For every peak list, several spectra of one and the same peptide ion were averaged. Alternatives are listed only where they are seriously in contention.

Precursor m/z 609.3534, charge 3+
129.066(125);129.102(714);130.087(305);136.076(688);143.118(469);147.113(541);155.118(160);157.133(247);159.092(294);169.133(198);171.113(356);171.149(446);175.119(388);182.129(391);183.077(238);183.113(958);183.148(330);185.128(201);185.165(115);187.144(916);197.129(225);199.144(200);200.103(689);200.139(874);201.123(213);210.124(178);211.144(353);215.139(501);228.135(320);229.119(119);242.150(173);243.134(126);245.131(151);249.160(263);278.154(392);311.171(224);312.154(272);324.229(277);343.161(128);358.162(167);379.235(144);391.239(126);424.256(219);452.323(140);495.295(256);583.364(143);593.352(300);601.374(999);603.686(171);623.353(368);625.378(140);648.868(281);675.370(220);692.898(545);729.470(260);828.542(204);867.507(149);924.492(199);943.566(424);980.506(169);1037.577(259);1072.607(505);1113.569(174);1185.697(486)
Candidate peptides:
  QVTIAQLEN[Deamidated]VKPLLMK (0.80)
  QVTIAQLEDVKPLLMK (0.20)
Fragment assignments, assuming the first:
147.113  y1+ +K
278.154  y2+ +M
391.239  y3+ +L
601.374  y5+ +PL
729.470  y6+ +K
828.542  y7+ +V
943.566  y8+ +N[Deamidated]
1072.607  y9+ +E
1185.697  y10+ +L
593.352  y10++
692.898  y12++ +AQ
228.135  b2+ +QV
129.102  y1-H2O+
130.087  y1-NH3+
648.868  y11-NH3++
210.124  b2-H2O+
311.171  b3-H2O+
312.154  b3-NH3+
424.256  b4-H2O+
495.295  b5-H2O+
623.353  b6-H2O+
980.506  b9-H2O+
200.139  a2+
157.133  internal-IA-CO
183.113  internal-VT-H2O
183.148  internal-PL-CO
185.128  internal-IA
187.144  internal-TI-CO
197.129  internal-TI-H2O
200.103  internal-AQ
201.123  internal-VT
211.144  internal-PL
215.139  internal-TI
242.150  internal-QL
243.134  internal-LE
245.131  internal-LM
324.229  internal-PLL
358.162  internal-LEN[Deamidated]
452.323  internal-KPLL

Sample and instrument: Species: Escherichia coli. Fragmentation technique: HCD.